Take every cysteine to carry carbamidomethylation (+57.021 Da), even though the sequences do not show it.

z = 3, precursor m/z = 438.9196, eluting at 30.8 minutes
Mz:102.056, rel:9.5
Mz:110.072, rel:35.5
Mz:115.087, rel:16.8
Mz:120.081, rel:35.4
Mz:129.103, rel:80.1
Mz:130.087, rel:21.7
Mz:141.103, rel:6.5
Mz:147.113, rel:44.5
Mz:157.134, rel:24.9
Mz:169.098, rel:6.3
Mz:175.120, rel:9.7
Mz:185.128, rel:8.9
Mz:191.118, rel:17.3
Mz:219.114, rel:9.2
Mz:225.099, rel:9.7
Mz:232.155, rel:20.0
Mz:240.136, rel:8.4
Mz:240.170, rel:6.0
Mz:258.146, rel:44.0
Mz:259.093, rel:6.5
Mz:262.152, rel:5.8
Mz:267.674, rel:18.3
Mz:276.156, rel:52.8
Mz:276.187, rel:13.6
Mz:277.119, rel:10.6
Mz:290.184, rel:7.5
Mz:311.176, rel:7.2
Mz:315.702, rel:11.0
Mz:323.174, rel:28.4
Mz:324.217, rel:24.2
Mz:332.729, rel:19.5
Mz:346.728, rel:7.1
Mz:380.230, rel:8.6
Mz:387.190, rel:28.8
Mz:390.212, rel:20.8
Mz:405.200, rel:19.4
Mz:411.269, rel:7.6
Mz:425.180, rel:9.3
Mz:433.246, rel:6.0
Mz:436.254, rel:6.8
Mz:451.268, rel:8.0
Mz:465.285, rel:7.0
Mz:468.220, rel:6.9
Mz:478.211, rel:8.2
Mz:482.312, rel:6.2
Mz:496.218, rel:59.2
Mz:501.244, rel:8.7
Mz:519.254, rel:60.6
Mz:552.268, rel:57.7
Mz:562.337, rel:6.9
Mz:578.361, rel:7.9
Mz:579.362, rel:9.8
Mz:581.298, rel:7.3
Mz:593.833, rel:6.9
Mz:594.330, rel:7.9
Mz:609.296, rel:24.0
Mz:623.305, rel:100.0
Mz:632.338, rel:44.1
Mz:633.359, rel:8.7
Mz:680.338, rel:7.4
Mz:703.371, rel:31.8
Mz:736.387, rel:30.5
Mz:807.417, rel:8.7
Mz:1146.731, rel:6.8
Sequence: KKPGPALAFEEK
Match confidence: 99%
PTMs: none
Elemental formula: C61H99N15O17
Cleavages seen: 10 of 11
Marked peaks: imm. E = 102.056, imm. F = 120.081, b2++ = 129.103, y1-NH3+ = 130.087, int(PA-CO) = 141.103, y1+ = 147.113, int(AL-CO) = 157.134, int(PA) = 169.098, int(AL) = 185.128, int(AF-CO) = 191.118, int(AF) = 219.114, b2-NH3+ = 240.170, y2-H2O+ = 258.146, int(EE) = 259.093, y2+ = 276.156, int(FE) = 277.119, b6++ = 290.184, int(PGPA) = 323.174, b7++ = 346.728, int(KPGP) = 380.230, y3-H2O+ = 387.190, y3+ = 405.200, b4+ = 411.269, prec-NH3+++ = 433.246, int(PGPAL) = 436.254, y4+ = 552.268, b6-NH3+ = 562.337, b6+ = 579.362, y11++ = 593.833, y11++ 13C = 594.330, y5+ = 623.305, y6+ = 736.387, y7+ = 807.417

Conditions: The specimen is from Homo sapiens. Experimental condition: treatment: SP1 motif DNA; method: label-free; reduction/alkylation: TCEP and MMTS. The digesting enzyme was trypsin. Ions fragmented via HCD.